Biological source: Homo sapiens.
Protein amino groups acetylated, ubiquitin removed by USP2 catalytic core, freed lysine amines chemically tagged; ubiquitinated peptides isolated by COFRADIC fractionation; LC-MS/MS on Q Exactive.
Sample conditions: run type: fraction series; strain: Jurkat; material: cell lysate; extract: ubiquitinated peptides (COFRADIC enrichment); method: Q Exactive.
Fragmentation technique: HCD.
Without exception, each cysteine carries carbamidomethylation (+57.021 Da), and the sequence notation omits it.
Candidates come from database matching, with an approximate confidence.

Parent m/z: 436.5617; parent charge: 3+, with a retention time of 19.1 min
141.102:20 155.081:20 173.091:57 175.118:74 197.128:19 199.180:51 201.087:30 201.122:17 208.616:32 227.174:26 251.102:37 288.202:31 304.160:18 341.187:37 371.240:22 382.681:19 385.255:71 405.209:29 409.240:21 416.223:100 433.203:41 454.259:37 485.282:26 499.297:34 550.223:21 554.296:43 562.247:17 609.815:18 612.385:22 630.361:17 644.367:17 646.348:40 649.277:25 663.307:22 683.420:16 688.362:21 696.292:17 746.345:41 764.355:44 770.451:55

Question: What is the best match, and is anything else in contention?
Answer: AEAEHSALNPLR (0.99)

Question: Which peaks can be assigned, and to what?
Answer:
y1+ +R: 175.118
y2+ +L: 288.202
y3+ +P: 385.255
y4+ +N: 499.297
y5+ +L: 612.385
y6+ +A: 683.420
y7+ +S: 770.451
y8++ +H: 454.259
y10++ +AE: 554.296
b2+ +AE: 201.087
b7+: 696.292
y11-H2O++: 609.815
a2+: 173.091

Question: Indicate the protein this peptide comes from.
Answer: Polyprenal reductase (SRD5A3, Q9H8P0), residues 5 to 16.

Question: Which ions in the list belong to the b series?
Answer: b2 and b7.

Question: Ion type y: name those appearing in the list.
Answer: y1, y2, y3, y4, y5, y6, y7, y8 and y10.

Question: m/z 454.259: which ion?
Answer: The signal at m/z 454.259 corresponds to y8++, namely the last 8 residues (HSALNPLR), charge 2+.